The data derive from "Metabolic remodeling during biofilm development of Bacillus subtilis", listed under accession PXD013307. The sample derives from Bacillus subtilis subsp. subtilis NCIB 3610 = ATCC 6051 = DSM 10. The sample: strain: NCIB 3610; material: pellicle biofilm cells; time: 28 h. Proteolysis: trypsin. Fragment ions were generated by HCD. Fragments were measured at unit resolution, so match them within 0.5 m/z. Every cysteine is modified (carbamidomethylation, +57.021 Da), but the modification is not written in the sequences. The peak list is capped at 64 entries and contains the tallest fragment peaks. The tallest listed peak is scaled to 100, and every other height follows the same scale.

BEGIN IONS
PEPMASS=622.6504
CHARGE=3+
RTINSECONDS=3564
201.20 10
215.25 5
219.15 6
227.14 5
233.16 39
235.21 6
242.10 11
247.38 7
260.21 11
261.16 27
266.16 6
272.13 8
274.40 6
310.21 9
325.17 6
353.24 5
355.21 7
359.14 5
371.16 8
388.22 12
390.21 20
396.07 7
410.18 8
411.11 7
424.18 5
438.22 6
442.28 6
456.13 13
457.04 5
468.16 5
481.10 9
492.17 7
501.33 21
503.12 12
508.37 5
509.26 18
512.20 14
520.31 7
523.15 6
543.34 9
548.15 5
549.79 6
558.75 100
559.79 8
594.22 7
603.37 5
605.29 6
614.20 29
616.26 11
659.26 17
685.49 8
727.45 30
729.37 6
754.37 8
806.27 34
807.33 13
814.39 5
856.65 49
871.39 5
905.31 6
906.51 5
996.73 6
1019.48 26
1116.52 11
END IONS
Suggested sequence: SIASPSVGDFVFFTTYK 0.99
Elemental formula: C89H128N18O26
Monoisotopic mass: 1864.9247 Da
Explained intensity: 25%
Organism: Bacillus subtilis
Stretches of unproven order: S1-I2, V7-D9, Y16-K17
Explained peaks:
* 201.20 = b(2)
* 272.13 = b(3)
* 310.21 = y(2)
* 359.14 = b(4)
* 438.22 = b(5)-H2O
* 456.13 = b(5)
* 457.04 = b(5) M+1
* 481.10 = b(10)^2
* 512.20 = y(4)
* 543.34 = b(6)
* 614.20 = a(7)
* 659.26 = y(5)
* 754.37 = y(13)^2
* 806.27 = y(6)
* 807.33 = y(6) M+1
* 814.39 = b(9)
* 905.31 = y(7)